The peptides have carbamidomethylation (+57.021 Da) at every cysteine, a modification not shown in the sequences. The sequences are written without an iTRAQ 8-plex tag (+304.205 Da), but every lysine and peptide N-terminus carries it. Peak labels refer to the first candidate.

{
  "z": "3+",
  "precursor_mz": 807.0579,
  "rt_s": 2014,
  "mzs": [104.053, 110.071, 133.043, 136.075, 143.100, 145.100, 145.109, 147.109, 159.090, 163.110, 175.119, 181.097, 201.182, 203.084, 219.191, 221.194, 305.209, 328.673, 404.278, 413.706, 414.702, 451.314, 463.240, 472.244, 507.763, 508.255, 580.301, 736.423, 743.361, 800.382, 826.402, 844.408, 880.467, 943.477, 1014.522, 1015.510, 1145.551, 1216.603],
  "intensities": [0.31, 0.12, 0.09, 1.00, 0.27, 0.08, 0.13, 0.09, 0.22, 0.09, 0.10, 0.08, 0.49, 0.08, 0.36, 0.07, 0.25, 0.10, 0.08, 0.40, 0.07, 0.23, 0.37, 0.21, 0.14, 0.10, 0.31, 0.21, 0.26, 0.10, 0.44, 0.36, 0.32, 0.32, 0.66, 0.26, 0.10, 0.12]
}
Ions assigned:
136.08: Y immonium
1014.52: b7
826.40: b5-H2O
844.41: b5
880.47: y6
943.48: b6
104.05: M immonium
580.30: b3
743.36: b4
305.21: cleaved tag
451.31: y1
736.42: y4
1216.60: b9
1145.55: b8
133.04: C(cam) immonium
203.08: internal AM
Proposed sequence: SGMYTVAMAYCGSGNNK
P(correct): 99%
Modifications: only the fixed ones
Elemental formula: C88[13C]14H163N27[15N]2O32S3
Precursor error: -3.0 ppm
Explained intensity: 56%
Bonds covered: 10 of 16
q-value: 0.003
Observed mass: 2418.152 Da
Order taken from the database: S1-M3, Y10-C11, G12-S13, G14-N16

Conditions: The enzyme used for digestion was trypsin. Tandem mass spectra were obtained on Q Exactive.